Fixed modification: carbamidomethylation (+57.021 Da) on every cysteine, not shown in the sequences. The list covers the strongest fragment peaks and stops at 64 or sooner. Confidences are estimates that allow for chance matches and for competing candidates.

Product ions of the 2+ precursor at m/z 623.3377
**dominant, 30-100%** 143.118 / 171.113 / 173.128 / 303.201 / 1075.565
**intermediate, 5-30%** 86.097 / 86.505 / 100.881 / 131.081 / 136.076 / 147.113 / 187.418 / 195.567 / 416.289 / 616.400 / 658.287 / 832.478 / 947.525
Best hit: AVENSETVIGVK
Match probability: 99%
Mods: none; Chemical formula: C53H92N14O20; Monoisotopic mass: 1244.6612 Da; Matched intensity: 72%; Cleavages seen: 6 of 11; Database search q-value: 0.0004; Order not shown by the fragments: A1-V2, E3-N4, S5-E6, T7-V8, G10-V11
Marked peaks: 86.097 is immonium L/I, 143.118 is a2, 147.113 is y1, 171.113 is b2, 303.201 is y3, 416.289 is y4, 616.400 is y6, 832.478 is y8, 1075.565 is y10

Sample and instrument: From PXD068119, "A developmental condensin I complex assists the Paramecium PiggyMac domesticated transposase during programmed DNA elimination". This one is from Paramecium tetraurelia. For digestion, trypsin was used. Mass spectrometer: timsTOF Pro 2.